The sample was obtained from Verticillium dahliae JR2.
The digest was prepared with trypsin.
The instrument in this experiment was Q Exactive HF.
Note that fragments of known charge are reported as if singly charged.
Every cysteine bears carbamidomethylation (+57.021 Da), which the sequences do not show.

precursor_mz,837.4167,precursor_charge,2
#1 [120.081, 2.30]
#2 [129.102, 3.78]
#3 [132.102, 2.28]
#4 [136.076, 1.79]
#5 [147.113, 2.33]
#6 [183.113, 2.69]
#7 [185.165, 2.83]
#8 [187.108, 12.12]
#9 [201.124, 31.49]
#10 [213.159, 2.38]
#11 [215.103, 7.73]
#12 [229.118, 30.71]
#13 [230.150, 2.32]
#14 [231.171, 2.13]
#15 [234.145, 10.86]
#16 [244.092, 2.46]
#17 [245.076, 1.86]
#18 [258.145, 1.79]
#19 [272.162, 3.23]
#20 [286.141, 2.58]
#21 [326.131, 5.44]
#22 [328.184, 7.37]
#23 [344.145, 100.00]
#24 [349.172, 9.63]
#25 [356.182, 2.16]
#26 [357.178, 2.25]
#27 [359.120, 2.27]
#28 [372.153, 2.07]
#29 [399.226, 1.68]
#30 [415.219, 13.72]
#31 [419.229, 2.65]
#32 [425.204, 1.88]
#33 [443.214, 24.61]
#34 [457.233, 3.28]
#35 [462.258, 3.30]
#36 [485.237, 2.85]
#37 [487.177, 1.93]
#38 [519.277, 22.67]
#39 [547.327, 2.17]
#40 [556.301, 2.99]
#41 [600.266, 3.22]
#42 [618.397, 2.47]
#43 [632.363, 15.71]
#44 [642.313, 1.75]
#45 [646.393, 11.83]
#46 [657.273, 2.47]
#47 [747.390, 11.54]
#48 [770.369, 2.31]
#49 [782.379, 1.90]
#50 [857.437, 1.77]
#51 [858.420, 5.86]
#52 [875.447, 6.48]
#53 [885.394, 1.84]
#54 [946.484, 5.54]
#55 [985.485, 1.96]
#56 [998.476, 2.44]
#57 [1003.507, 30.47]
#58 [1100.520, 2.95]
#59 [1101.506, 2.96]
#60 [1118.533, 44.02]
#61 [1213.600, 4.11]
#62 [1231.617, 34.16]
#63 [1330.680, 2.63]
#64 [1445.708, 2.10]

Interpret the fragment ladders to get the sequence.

Precursor m/z = 837.4167, charge = 2+, neutral mass = 1672.819 Da.

Starting from water plus a proton (19.018), the y series reads from the C-terminus:
y1 147.113: +128.095 = K
y2 234.145: +87.032 = S
y3 349.172: +115.027 = D
y4 462.258: +113.086 = L/I
y5 519.277: +57.019 = G
y6 632.363: +113.086 = L/I
y7 747.390: +115.027 = D
y8 875.447: +128.057 = Q
y9 946.484: +71.037 = A
y10 1003.507: +57.023 = G
y11 1118.533: +115.026 = D
y12 1231.617: +113.084 = L/I
y13 1330.680: +99.063 = V
y14 1445.708: +115.028 = D
Beyond the last y ion, up to the whole peptide (MH+): 228.12 = a gap that could be D + L/I, or E + V

b series, N-terminal end first, starting from the mass of a proton (1.007):
b2 229.118: +228.111 = a gap that could be D + L/I, or E + V, or M + P
b3 344.145: +115.027 = D
b4 443.214: +99.069 = V
b5 556.301: +113.087 = L/I

Result: [228.111 Da]DVLDGAQDLGLDSK, incomplete where a mass is shown. Each L may be isoleucine.

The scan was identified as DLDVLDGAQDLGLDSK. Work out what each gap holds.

Gap 228.111 -> DL (228.111)
Peptide mass: 1672.816 Da (calculated).

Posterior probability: 0.99
Peak identities: [(129.10, "y1-H2O"), (147.11, "y1"), (185.17, "int VL-CO"), (187.11, "int DV-CO"), (201.12, "a2"), (213.16, "int VL"), (215.10, "int DV"), (229.12, "b2"), (234.15, "y2"), (244.09, "int QD"), (286.14, "int LDG"), (326.13, "b3-H2O"), (328.18, "int LDV"), (344.15, "b3"), (349.17, "y3"), (357.18, "int QDL"), (372.15, "int DGAQ"), (399.23, "int DLGL"), (415.22, "a4"), (425.20, "b4-H2O"), (443.21, "b4"), (462.26, "y4"), (519.28, "y5"), (556.30, "b5"), (632.36, "y6"), (747.39, "y7"), (857.44, "y8-H2O"), (858.42, "y8-NH3"), (875.45, "y8"), (946.48, "y9"), (1003.51, "y10"), (1100.52, "y11-H2O"), (1101.51, "y11-NH3"), (1118.53, "y11"), (1213.60, "y12-H2O"), (1231.62, "y12"), (1330.68, "y13"), (1445.71, "y14")]